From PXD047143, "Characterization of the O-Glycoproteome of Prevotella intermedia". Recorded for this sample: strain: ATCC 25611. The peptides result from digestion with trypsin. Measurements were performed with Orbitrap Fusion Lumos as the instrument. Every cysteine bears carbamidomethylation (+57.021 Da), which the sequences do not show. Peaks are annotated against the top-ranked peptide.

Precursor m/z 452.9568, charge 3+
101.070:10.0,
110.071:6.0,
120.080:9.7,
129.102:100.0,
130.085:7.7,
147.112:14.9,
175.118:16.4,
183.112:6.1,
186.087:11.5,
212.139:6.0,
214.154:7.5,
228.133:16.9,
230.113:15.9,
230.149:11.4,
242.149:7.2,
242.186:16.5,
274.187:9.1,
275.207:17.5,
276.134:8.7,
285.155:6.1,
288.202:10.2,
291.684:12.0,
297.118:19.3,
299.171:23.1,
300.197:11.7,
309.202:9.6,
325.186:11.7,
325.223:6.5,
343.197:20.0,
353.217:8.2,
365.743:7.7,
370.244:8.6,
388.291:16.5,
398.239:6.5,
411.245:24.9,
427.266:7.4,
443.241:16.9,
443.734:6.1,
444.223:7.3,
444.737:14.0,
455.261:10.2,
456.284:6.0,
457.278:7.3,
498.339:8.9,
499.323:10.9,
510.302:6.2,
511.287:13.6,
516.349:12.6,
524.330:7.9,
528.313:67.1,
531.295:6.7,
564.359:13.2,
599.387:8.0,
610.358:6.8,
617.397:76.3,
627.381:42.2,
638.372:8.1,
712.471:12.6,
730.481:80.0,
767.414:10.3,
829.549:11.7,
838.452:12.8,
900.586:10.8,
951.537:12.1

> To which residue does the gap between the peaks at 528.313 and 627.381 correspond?
Between the peaks lies a gap of 99.068, matching valine (V), for which the residue mass is 99.068.

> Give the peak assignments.
147.112 y1, 275.207 y2, 388.291 y3, 516.349 y4, 617.397 y5, 309.202 y5++, 730.481 y6, 365.743 y6++, 829.549 y7, 900.586 y8, 564.359 y10++, 230.149 b2, 457.278 b4, 528.313 b5, 627.381 b6, 129.102 y1-H2O, 130.085 y1-NH3, 498.339 y4-H2O, 499.323 y4-NH3, 599.387 y5-H2O, 300.197 y5-H2O++, 712.471 y6-H2O, 212.139 b2-H2O, 325.223 b3-H2O, 510.302 b5-H2O, 511.287 b5-NH3, 610.358 b6-NH3, 186.087 internal NA, 214.154 internal QL-CO, 228.133 internal LN, 230.113 internal TQ, 242.149 internal QL, 242.186 internal KL, 285.155 internal NAV, 299.171 internal LNA, 325.186 internal LTQ-H2O, 343.197 internal LTQ, 370.244 internal QLK, 398.239 internal LNAV, 427.266 internal KLNA, 101.070 Q immonium

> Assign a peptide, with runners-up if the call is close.
TKLNAVLTQLKK (near certain, 99%)

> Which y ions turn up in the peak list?
y1, y2, y3, y4, y5, y6, y7, y8 and y10.

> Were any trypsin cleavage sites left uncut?
The number of missed sites is 2: after K2 and K11.